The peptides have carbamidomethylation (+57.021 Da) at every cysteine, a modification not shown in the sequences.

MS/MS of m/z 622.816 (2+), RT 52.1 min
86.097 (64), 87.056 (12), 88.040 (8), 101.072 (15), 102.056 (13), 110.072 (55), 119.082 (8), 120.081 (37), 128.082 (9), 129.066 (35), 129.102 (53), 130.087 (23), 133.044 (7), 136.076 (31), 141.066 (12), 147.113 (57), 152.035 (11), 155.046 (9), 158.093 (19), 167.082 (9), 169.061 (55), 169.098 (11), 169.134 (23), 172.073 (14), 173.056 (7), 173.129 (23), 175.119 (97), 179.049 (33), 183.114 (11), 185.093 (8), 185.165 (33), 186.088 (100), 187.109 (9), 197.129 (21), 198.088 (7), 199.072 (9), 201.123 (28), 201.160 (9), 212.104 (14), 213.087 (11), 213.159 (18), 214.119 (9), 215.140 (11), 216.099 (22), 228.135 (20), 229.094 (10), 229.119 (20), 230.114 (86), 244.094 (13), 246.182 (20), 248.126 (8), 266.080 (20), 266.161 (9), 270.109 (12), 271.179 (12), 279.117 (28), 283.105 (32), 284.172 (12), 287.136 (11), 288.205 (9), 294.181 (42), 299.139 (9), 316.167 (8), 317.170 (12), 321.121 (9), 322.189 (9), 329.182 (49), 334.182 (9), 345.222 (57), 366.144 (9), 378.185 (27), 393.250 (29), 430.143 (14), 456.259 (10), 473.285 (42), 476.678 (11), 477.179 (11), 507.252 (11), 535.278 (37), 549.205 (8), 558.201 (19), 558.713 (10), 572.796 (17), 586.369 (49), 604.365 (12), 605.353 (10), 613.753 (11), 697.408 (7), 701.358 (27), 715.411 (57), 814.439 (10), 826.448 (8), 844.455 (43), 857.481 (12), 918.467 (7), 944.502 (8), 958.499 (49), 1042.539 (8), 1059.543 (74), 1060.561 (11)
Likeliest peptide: GQTNEELQGLR
Match confidence: 99%
Formula: C50H85N17O20
Bonds covered: 9 of 10
Organism: Caenorhabditis elegans
Measured neutral mass: 1243.617 Da
Identified fragments: b2 186.088, y1 175.119, y9 1059.543, L/I immonium 86.097, y3 345.222, y6 715.411, b2-NH3 169.061, y8 958.499, y5 586.369, y7 844.455, y4 473.285, a2 158.093, Q immonium 101.072, E immonium 102.056, y2-NH3 271.179, b3-NH3 270.109, N immonium 87.056, b3 287.136, y4-NH3 456.259, y2 288.205, y7-H2O 826.448, y6-H2O 697.408

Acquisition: Species listed for the study: Caenorhabditis elegans and Homo sapiens. The protease used was trypsin. The peptide ions were fragmented by HCD; the mass spectrometer was Q Exactive HF.